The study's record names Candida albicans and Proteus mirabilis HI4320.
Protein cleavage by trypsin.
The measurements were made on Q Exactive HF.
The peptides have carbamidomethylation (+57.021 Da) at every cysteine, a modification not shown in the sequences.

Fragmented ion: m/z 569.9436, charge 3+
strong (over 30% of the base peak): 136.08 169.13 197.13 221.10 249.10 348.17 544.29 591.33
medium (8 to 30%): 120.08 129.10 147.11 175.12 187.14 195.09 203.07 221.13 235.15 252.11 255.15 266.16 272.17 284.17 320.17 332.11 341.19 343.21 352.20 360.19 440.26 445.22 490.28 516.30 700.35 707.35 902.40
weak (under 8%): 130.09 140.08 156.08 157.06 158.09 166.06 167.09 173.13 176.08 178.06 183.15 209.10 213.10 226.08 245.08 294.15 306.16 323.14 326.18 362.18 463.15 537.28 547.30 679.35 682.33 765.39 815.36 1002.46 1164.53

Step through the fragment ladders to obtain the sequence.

Precursor: m/z 569.9436; charge: 3+; neutral mass: 1706.809 Da.

Stepping through the y ions from the C-terminus, beginning from water plus a proton (19.018):
y1 147.11: +128.09 = K
y2 284.17: +137.06 = H
y3 341.19: +57.02 = G
y4 440.26: +99.07 = V
y6 700.35: +260.09 = perhaps E + M (order unknown)
y7 815.36: +115.01 = D
y8 902.40: +87.04 = S
y10 1164.53: +262.13 = perhaps V + Y (order unknown)
Remainder from the last y ion to MH+: 543.29 = a stretch of undetermined residues

b ladder, read from the N-terminal end, beginning with a proton (1.007):
b2 249.10: +248.09 = perhaps M(+15.99) + T (order unknown)
b3 348.17: +99.07 = V
b4 445.22: +97.05 = P
b5 544.29: +99.07 = V
b6 707.35: +163.06 = Y

The complement of y 902.40 lies 99.07 from b 707.35: V

Partial sequence: [248.09]VPVYVSD[260.09]VGHK.

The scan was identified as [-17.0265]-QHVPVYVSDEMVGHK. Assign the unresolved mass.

- [-17.0265]-QH: calculated 248.091, observed 248.09
- EM: calculated 260.083, observed 260.09
The peptide's calculated mass is 1706.809 Da.

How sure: very high
Peak annotations:
y1-H2O: 129.10
y1-NH3: 130.09
imm(Y): 136.08
y1: 147.11
internal-GH-CO: 167.09
internal-VP-CO: 169.13
internal-GH: 195.09
internal-VP: 197.13
internal-SD: 203.07
a2: 221.10
internal-DE: 245.08
b2: 249.10
y2-H2O: 266.16
y2: 284.17
internal-VGH: 294.15
a3: 320.17
internal-SDE: 332.11
y3: 341.19
b3: 348.17
internal-PVY: 360.19
y4: 440.26
b4: 445.22
internal-SDEM: 463.15
a5: 516.30
b5: 544.29
y6-H2O: 682.33
y6: 700.35
b6: 707.35
y7: 815.36
y8: 902.40
y10: 1164.53
Another precursor seems to contribute: TIHNAVEIQHADNQLTFAPR (4+, m/z 569.54): y1 175.12, y2 272.17, y3 343.21, b3 352.20, y4 490.28, b5 537.28, y5 591.33, b7 765.39